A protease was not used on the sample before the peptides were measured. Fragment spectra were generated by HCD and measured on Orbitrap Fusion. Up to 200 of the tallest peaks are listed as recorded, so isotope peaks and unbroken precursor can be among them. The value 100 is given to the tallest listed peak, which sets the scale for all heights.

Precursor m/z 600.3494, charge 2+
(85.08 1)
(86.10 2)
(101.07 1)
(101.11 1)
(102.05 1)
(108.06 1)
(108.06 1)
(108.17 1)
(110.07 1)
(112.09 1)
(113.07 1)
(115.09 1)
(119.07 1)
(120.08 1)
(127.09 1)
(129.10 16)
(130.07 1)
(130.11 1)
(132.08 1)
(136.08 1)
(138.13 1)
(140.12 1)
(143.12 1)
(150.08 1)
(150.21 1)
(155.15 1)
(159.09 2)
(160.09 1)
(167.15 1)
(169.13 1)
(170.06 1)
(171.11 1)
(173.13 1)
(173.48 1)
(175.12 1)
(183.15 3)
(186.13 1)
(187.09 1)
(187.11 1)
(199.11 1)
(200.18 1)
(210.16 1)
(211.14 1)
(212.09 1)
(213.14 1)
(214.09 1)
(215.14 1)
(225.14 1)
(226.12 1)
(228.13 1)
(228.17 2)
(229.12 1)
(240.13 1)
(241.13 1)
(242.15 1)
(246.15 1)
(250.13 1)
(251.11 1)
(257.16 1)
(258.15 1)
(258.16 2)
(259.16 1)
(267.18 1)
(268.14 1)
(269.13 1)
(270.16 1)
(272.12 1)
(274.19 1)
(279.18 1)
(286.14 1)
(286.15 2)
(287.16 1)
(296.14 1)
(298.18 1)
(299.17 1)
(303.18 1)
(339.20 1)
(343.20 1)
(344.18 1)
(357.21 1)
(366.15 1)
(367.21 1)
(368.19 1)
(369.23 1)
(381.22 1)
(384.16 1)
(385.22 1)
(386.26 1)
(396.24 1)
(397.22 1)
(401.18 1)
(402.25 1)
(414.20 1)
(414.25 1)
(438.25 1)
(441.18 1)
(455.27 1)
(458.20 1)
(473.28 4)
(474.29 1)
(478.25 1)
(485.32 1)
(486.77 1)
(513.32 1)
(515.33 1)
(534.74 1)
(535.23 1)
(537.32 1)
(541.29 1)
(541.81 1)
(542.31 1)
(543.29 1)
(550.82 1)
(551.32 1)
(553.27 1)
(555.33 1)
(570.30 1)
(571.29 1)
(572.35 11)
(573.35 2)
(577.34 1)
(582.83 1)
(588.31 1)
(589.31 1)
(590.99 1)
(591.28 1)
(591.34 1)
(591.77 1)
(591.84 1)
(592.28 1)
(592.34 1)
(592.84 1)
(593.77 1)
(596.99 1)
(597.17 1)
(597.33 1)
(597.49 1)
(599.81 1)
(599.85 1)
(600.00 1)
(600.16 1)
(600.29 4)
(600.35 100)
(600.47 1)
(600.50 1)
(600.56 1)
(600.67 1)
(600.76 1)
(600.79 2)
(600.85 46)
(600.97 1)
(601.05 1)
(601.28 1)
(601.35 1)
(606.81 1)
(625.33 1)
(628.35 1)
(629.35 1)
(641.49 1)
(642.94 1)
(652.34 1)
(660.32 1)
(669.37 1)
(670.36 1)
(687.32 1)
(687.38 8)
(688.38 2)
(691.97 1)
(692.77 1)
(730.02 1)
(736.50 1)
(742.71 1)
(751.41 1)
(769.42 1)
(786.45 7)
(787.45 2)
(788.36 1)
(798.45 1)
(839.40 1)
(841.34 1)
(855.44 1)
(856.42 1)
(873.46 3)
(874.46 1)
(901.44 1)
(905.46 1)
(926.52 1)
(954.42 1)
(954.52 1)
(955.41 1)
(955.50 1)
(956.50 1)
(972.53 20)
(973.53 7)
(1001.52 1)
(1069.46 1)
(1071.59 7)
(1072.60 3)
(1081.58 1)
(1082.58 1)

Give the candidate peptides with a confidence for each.
KVWVDGIQRV
How sure: secure, 99%

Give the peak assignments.
86.10: imm. L/I, 101.07: imm. Q, 101.11: a1, 112.09: imm. R-NH3, 143.12: int. GI-CO, 159.09: imm. W, 160.09: imm. W isotope, 171.11: int. GI, 200.18: a2, 210.16: b2-H2O, 211.14: b2-NH3, 228.17: b2, 242.15: int. IQ, 257.16: y2-NH3, 258.16: int. VW-CO, 259.16: int. VW-CO isotope, 272.12: int. VDG, 274.19: y2, 286.14: int. DGI, 286.15: int. VW, 287.16: int. VW isotope, 299.17: int. GIQ, 385.22: y3-NH3, 386.26: a3, 396.24: b3-H2O, 397.22: b3-NH3, 401.18: int. WVD, 402.25: y3, 414.20: int. DGIQ, 414.25: b3, 455.27: int. GIQR, 458.20: int. WVDG, 478.25: y8-NH3^2+, 485.32: a4, 486.77: y8^2+, 513.32: b4, 515.33: y4, 541.81: b9^2+, 542.31: b9^2+ isotope, 555.33: y5-NH3, 572.35: y5, 573.35: y5 isotope, 591.34: precursor-H2O^2+, 591.84: precursor-NH3^2+, 592.34: precursor-NH3^2+ isotope, 592.84: precursor-NH3^2+ 2nd isotope, 600.35: precursor^2+, 628.35: b5, 629.35: b5 isotope, 669.37: y6-H2O, 670.36: y6-NH3, 687.38: y6, 688.38: y6 isotope, 769.42: y7-NH3, 786.45: y7, 787.45: y7 isotope, 798.45: b7, 926.52: b8, 954.52: y8-H2O, 955.50: y8-NH3, 956.50: y8-NH3 isotope, 972.53: y8, 973.53: y8 isotope, 1071.59: y9, 1072.60: y9 isotope

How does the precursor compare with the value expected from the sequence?
Against the calculated m/z of 600.3484, the error is +1.7 ppm.

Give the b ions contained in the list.
b2, b3, b4, b5, b7, b8 and b9.

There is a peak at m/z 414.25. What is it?
The ion b3 accounts for m/z 414.25: the first 3 residues (KVW), charge 1+.

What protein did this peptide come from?
Ras association domain-containing protein 7 (RASSF7, Q02833), residues 11 to 20.